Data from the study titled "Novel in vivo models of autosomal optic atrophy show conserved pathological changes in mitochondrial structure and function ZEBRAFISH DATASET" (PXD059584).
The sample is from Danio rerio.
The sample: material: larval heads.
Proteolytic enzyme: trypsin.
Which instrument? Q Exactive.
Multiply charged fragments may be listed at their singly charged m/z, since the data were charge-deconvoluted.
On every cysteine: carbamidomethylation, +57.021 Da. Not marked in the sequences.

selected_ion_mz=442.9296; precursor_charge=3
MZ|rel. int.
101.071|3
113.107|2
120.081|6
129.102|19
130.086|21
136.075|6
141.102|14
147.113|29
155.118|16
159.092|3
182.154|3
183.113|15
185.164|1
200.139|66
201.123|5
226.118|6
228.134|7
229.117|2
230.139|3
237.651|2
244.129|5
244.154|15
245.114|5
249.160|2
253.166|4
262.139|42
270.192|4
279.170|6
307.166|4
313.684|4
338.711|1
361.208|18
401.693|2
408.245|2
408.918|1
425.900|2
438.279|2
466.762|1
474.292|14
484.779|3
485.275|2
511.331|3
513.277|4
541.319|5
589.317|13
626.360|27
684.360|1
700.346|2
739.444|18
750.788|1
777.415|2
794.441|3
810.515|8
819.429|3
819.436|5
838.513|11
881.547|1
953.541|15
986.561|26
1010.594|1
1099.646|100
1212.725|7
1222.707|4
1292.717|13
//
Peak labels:
147.113 → y1
262.139 → y2
361.208 → y3
474.292 → y4
237.651 → y4²⁺
589.317 → y5
986.561 → y8
1099.646 → y9
1212.725 → y10
228.134 → b2
249.160 → b4²⁺
129.102 → y1-H2O
130.086 → y1-NH3
244.129 → y2-H2O
245.114 → y2-NH3
700.346 → y6-NH3
484.779 → y8-H2O²⁺
485.275 → y8-NH3²⁺
541.319 → y9-H2O²⁺
200.139 → a2
201.123 → internal-DL-CO
229.117 → internal-DL
270.192 → internal-IR
511.331 → internal-IRLQ
513.277 → internal-RLQD
101.071 → imm(Q)
Shortlist:
#1 NIIRLQDLVDK, 0.99
Molecular formula: C58H103N17O18
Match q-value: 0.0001
From protein: Myosin heavy chain, fast skeletal muscle (myhb, F1QVX3)
Protein positions: 1862-1872
Precursor neutral mass: 1325.767 Da
Order taken from the database: L5-Q6